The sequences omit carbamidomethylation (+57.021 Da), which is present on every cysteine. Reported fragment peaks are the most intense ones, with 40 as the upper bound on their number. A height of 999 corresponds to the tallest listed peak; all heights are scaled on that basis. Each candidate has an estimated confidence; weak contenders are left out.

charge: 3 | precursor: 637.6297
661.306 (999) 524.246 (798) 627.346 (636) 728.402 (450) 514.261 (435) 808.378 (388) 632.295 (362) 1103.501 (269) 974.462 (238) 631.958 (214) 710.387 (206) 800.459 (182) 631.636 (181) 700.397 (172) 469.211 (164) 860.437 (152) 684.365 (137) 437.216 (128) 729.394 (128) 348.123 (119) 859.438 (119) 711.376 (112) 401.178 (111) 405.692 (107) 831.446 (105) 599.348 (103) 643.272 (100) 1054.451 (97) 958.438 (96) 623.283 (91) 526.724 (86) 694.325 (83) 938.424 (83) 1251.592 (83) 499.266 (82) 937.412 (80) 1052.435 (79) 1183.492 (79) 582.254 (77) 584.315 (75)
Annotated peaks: {"internal TMD": 348.123, "b3": 401.178, "y3": 437.216, "y7(2+)": 469.211, "b4": 514.261, "y4": 524.246, "y8(2+)": 526.724, "a5": 599.348, "b5": 627.346, "parent-NH3(3+)": 631.958, "parent-NH3(3+)+i": 632.295, "y5": 661.306, "b11(2+)": 694.325, "a6": 700.397, "b6-H2O": 710.387, "b6": 728.402, "y6": 808.378, "b7": 859.438, "y7": 937.412, "b8": 974.462, "y8": 1052.435, "b9": 1103.501, "y9": 1183.492}
Possible sequences:
- REDLLTMDEFHSFDR, probability 99%
Mods: none; Elemental formula: C82H123N23O28S; Bond coverage: 10 of 14; Order not shown by the fragments: R1-D3, F13-R15

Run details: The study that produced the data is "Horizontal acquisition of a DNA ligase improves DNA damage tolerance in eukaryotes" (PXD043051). The biological source of the sample is Adineta vaga. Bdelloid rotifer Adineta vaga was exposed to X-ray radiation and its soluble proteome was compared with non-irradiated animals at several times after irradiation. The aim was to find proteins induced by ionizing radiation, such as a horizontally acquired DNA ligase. Sample details: material: whole animal soluble protein extract. Protease used: trypsin. Instrument = timsTOF Pro.